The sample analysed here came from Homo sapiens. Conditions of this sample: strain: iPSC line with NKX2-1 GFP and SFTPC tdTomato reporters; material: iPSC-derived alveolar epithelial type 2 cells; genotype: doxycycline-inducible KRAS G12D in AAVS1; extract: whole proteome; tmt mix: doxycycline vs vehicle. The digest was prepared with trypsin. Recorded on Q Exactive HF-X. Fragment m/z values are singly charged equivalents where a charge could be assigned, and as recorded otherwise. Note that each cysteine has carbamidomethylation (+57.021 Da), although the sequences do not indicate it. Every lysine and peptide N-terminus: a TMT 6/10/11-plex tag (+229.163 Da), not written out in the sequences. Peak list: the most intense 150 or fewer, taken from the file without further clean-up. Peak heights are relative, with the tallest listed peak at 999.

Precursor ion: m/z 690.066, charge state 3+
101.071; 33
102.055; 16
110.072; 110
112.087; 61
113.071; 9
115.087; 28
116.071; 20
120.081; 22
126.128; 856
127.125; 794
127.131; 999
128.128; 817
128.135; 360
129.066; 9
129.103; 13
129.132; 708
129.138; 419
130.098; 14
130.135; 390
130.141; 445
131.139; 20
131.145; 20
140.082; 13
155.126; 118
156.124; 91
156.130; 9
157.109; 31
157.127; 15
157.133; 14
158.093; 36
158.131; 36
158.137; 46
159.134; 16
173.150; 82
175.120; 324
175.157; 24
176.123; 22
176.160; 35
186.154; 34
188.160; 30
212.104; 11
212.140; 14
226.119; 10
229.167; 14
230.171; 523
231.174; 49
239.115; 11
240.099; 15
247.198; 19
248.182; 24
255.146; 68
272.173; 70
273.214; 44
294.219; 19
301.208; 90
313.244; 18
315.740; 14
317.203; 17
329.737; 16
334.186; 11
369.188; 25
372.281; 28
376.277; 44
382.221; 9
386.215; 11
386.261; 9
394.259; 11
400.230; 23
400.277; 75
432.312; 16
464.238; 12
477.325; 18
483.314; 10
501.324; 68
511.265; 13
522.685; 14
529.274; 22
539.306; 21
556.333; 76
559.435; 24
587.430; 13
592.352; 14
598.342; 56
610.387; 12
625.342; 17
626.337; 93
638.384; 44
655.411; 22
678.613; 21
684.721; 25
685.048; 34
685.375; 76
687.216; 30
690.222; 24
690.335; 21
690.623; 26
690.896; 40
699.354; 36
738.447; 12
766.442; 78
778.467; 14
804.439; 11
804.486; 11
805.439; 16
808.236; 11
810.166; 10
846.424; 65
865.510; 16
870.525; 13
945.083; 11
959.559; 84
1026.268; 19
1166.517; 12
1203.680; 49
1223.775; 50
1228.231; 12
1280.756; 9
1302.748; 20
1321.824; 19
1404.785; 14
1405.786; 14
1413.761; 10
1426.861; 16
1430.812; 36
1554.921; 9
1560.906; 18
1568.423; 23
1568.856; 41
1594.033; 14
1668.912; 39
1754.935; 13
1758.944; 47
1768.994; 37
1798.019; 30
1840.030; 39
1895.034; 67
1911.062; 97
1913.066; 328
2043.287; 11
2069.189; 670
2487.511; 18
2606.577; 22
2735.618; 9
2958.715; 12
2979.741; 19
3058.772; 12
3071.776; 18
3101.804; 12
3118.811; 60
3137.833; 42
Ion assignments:
175.120: y1
272.173: y2
386.215: y3
699.354: y6
846.424: y7
1203.680: y8
1302.748: y9
1430.812: y10
1668.912: y12
301.208: b1
400.277: b2
501.324: b3
638.384: b4
766.442: b5
865.510: b6
1426.861: b9
1554.921: b10
157.109: y1-H2O
158.093: y1-NH3
255.146: y2-NH3
369.188: y3-NH3
483.314: b3-H2O
273.214: a1
372.281: a2
610.387: a4
738.447: a5
101.071: imm(Q)
110.072: imm(H)
112.087: imm(R-NH3)
120.081: imm(F)
230.171: cleaved tag
126.128: reporter
127.125: reporter
127.131: reporter
128.128: reporter
128.135: reporter
129.132: reporter
129.138: reporter
130.135: reporter
130.141: reporter
131.139: reporter
131.145: reporter
176.123: y1 13C
231.174: cleaved tag 13C
What it could be:
#1 AVTHQVKFGQQNPR (prob. 99%)
Mods: only the fixed ones | Calculated mass: 2067.1743 Da | Cleavages seen: 13 of 13 | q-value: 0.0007 | Neutral mass: 2067.176 Da | Residues whose order the peaks leave open: none